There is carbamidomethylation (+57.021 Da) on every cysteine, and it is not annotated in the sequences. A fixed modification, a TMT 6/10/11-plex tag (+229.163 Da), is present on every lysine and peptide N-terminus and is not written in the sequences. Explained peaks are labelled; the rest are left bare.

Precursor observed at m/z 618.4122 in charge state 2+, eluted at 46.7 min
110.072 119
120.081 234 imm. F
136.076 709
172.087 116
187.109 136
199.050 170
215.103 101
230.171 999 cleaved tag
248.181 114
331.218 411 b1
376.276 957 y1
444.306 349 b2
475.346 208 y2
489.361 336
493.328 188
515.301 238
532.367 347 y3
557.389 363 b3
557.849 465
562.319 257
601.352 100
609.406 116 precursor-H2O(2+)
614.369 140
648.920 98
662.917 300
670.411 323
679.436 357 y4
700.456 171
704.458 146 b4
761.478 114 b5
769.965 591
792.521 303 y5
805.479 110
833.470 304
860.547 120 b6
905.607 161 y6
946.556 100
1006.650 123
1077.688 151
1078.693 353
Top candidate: TILFGVK [0.99]
Chemical formula: C54[13C]8H104N10[15N]2O13
Error: +3.5 ppm
Cleavages seen: 6 of 6
Taxon: Rattus norvegicus

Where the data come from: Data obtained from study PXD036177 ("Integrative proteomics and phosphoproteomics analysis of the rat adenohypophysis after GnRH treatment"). Organism(s): Rattus norvegicus. Conditions of this sample: material: adenohypophysis; multiplexed conditions: negative control and GnRH (gonadorelin) treated. Digestion of the proteins employed trypsin. The peptide ions were fragmented by HCD; the mass spectrometer was Q Exactive HF.